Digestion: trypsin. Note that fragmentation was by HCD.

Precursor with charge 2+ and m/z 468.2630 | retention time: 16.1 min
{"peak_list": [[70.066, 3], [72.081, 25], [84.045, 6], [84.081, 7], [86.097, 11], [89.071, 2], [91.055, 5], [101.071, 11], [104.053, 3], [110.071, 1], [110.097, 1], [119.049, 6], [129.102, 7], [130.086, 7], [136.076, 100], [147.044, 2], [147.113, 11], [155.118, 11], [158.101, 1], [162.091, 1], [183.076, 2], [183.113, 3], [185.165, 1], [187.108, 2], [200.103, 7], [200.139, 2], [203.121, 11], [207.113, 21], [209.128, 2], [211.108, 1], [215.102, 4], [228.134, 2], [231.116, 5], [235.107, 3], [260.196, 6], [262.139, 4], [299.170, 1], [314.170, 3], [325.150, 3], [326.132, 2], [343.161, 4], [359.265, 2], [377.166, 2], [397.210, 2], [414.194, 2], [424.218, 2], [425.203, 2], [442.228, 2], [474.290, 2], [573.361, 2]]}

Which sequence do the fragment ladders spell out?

For precursor m/z 468.2630 and charge 2+: neutral mass 934.511 Da.

The y ladder begins at 19.018 (water plus a proton) and is read from the C-terminus:
y1 147.113: +128.095 = K
y2 260.196: +113.083 = L/I
y3 359.265: +99.069 = V
y4 474.290: +115.025 = D
y5 573.361: +99.071 = V
From the last y ion to the intact peptide (MH+): 362.16 = a gap that this step does not resolve

Sequence with mass gaps: [362.16]VDVLK. Each L may be isoleucine.

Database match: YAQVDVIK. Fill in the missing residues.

362.16 = YAQ (calculated 362.159)
The whole peptide comes to 934.512 Da, against 934.511 measured.

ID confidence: 99%
Peak annotations:
y(1) +K: 147.113
y(2) +I: 260.196
y(3) +V: 359.265
y(4) +D: 474.290
y(5) +V: 573.361
b(2) +YA: 235.107
y(1)-H2O: 129.102
y(1)-NH3: 130.086
a(2): 207.113
int(VD-CO): 187.108
int(AQ): 200.103
int(QV-CO): 200.139
int(VD): 215.102
int(QV): 228.134
int(AQV): 299.170
int(VDV): 314.170
int(QVD): 343.161
int(QVDV): 442.228
imm. V: 72.081
imm. Q-NH3: 84.045
imm. K-NH3: 84.081
imm. L/I: 86.097
imm. Q: 101.071
imm. Y: 136.076